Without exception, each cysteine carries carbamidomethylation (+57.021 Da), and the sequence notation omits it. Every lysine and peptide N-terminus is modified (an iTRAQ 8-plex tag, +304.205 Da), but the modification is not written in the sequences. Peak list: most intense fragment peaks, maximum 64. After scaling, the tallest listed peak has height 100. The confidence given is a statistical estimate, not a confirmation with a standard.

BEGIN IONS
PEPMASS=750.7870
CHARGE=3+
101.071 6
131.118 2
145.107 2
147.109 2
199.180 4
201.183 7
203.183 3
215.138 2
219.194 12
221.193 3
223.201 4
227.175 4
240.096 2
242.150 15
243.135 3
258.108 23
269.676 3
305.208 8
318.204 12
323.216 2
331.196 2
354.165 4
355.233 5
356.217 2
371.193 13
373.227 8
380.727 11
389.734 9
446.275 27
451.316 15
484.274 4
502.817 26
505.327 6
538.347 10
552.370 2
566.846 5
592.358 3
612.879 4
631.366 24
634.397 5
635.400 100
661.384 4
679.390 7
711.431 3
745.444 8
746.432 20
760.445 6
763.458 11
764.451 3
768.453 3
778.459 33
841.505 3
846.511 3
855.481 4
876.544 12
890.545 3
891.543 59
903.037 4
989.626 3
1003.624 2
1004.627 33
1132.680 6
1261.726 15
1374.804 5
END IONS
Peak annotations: 101.071 [imm(Q)], 199.180 [int. LL-28], 215.138 [int. EL-28], 227.175 [int. LL], 240.096 [int. QE-18], 242.150 [int. LQ], 243.135 [int. EL], 258.108 [int. QE], 269.676 [y2(2+)], 318.204 [y3(2+)], 355.233 [int. LLQ], 356.217 [int. ELL], 371.193 [int. LQE], 373.227 [y4-18(2+)], 451.316 [y1], 484.274 [int. LLQE], 505.327 [b2], 538.347 [y2], 592.358 [b3], 635.400 [y3], 661.384 [b4-18], 679.390 [b4], 745.444 [y4-18], 746.432 [y4-17], 760.445 [b5-18], 763.458 [y4], 778.459 [b5], 876.544 [y5], 891.543 [b6], 989.626 [y6], 1004.627 [b7], 1132.680 [b8], 1261.726 [b9], 1374.804 [b10]
Peptide: TVSSVLLQELLQPSK
Confidence: 99%
Modified residues: only the fixed ones | Chemical formula: C87[13C]14H176N24[15N]2O30 | Calculated monoisotopic mass: 2249.3456 Da | Error: -2.9 ppm | Matched intensity: 71% | Cleavages seen: 13 of 14 | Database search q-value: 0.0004 | Species: Phaeodactylum tricornutum | Observed mass: 2249.339 Da | Order taken from the database: T1-V2

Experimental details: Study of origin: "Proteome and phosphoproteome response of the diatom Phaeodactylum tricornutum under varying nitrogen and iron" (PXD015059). This one is from Phaeodactylum tricornutum. Conditions of this sample: material: cells. Proteins were proteolysed with trypsin. Measurements were performed with LTQ Orbitrap Velos as the instrument.